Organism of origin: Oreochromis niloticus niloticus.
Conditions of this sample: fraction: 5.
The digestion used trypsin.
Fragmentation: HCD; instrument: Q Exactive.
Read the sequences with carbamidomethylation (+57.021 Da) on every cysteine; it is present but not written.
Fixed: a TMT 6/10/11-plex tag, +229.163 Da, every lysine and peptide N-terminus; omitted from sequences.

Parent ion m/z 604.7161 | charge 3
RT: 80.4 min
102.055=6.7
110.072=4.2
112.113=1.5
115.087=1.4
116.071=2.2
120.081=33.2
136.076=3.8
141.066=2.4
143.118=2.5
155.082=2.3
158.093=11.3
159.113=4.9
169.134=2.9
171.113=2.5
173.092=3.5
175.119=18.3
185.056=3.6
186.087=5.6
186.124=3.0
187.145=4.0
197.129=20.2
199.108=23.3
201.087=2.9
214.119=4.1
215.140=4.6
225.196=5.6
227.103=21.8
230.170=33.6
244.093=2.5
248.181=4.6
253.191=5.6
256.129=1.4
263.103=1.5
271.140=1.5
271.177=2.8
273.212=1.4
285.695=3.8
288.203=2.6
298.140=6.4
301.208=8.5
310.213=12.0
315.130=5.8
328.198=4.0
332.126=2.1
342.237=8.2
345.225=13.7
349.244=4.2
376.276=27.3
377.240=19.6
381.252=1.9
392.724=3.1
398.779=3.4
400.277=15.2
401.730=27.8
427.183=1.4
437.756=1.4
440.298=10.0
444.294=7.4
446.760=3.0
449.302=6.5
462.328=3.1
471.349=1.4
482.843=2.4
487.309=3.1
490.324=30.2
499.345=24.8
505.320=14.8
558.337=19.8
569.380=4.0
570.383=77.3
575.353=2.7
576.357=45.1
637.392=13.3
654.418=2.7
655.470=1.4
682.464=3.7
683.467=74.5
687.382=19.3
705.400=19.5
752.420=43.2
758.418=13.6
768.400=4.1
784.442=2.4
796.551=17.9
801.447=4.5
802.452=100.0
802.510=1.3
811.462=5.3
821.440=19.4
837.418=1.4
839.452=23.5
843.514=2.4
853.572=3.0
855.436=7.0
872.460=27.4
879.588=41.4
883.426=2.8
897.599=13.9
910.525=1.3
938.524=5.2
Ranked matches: {"AVVALLTIPEAEK": "near certain, 99%"}
Modifications: only the fixed ones; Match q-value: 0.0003; Taxon: Oreochromis niloticus; Precursor neutral mass: 1811.126 Da; Order not fixed by the main ion series: none
Fragment assignments: 102.055 = imm. E; 143.118 = internal VA-CO; 171.113 = internal VA; 173.092 = internal EA-CO; 187.145 = internal LT-CO; 197.129 = internal LT-H2O; 199.108 = internal PE-CO; 201.087 = internal EA; 215.140 = internal LT; 227.103 = internal PE; 230.170 = cleaved tag; 273.212 = a(1)+; 298.140 = internal PEA; 301.208 = b(1)+; 376.276 = y(1)+; 392.724 = y(5)-H2O++; 400.277 = b(2)+; 401.730 = y(5)++; 427.183 = internal PEAE; 471.349 = a(3)+; 487.309 = y(2)-H2O+; 499.345 = b(3)+; 505.320 = y(2)+; 570.383 = b(4)+; 576.357 = y(3)+; 655.470 = a(5)+; 683.467 = b(5)+; 687.382 = y(4)-H2O+; 705.400 = y(4)+; 784.442 = y(5)-H2O+; 796.551 = b(6)+; 802.452 = y(5)+; 879.588 = b(7)-H2O+; 897.599 = b(7)+
Looks chimeric with: FLFDSVNAENVGLR (3+, m/z 604.00): 175.119 = y(1)+; 288.203 = y(2)+; 345.225 = y(3)+; 444.294 = y(4)+; 490.324 = b(2)+; 558.337 = y(5)+; 637.392 = b(3)+; 752.420 = b(4)+; 758.418 = y(7)+; 839.452 = b(5)+; 872.460 = y(8)+; 938.524 = b(6)+